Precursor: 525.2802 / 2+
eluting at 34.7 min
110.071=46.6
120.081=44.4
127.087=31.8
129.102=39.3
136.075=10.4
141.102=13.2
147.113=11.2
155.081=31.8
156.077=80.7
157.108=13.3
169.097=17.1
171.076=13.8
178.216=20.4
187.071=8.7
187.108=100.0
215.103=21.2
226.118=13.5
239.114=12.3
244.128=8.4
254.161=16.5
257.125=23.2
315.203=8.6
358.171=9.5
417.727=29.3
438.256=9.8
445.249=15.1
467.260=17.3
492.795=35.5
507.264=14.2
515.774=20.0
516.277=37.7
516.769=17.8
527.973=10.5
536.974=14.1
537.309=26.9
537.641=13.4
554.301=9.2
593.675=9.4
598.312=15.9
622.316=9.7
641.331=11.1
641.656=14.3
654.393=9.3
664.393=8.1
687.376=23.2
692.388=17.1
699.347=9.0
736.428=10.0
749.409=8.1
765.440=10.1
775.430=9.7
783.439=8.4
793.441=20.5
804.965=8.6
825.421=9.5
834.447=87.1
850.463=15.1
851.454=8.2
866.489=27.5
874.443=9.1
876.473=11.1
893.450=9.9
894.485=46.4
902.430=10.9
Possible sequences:
  RPPPPFTTH | high, 99%
PTMs: none
Chemical formula: C49H72N14O12
Calculated mass: 1048.5454 Da
Intensity explained: 36%
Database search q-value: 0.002
Protein: Mucin-6 (MUC6, Q6W4X9)
Location: 1568-1576
Taxon: Homo sapiens
Matched peaks: 156.077 (y1) | 110.071 (immonium H) | 894.485 (b8) | 120.081 (immonium F) | 516.277 (prec-H2O²⁺) | 866.489 (a8) | 257.125 (y2) | 793.441 (b7) | 516.769 (prec-NH3²⁺) | 692.388 (b6) | 254.161 (b2) | 239.114 (y2-H2O) | 876.473 (b8-H2O) | 641.331 (int(PPPFTT)) | 765.440 (a7) | 893.450 (y8) | 775.430 (b7-H2O) | 358.171 (y3) | 699.347 (y6) | 664.393 (a6)

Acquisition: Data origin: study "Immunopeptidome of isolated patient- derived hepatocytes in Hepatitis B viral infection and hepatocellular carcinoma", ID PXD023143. Organism of origin: Homo sapiens. Experimental condition: extract: HLA-I bound peptides (immunoprecipitation). These are peptides measured without any protease digest. How were the spectra acquired? On Orbitrap Fusion Lumos, using HCD.